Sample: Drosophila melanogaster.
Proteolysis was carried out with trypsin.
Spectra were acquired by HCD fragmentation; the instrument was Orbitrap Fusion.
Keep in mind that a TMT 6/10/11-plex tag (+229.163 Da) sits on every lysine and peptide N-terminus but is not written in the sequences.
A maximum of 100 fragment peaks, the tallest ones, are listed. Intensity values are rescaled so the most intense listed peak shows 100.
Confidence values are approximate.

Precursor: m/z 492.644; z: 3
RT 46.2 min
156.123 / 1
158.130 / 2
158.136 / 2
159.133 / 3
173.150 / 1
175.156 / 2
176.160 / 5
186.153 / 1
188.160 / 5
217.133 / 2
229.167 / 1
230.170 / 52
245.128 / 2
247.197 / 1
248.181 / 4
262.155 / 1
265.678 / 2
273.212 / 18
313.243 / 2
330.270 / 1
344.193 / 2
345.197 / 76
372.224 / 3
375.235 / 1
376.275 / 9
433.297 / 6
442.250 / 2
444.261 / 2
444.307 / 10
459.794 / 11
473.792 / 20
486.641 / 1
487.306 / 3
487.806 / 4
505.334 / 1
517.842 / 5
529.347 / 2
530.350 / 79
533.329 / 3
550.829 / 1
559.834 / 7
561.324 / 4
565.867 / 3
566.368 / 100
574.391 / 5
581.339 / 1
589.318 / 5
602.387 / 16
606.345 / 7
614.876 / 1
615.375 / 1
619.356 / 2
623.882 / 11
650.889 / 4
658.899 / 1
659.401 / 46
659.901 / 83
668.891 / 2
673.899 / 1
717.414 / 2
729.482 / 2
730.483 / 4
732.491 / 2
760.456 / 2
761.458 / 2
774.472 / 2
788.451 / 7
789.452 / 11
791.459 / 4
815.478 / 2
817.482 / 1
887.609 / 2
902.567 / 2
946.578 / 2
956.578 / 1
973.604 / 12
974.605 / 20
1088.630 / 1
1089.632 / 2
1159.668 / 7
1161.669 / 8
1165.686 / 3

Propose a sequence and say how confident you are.
DPFKPGK
Estimated probability: 0.99

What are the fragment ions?
376.275 (y1); 433.297 (y2); 530.350 (y3); 265.678 (y3++); 887.609 (y4); 444.307 (y4++); 517.842 (y5++); 566.368 (y6++); 345.197 (b1); 442.250 (b2); 589.318 (b3); 946.578 (b4); 473.792 (b4++); 550.829 (b6++); 561.324 (a3); 486.641 (precursor-H2O+++); 217.133 (PF-CO internal); 245.128 (PF internal); 505.334 (FK internal); 602.387 (PFK internal); 230.170 (whole tag)

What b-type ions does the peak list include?
b1, b2, b3, b4 and b6.

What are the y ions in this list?
y1, y2, y3, y4, y5 and y6.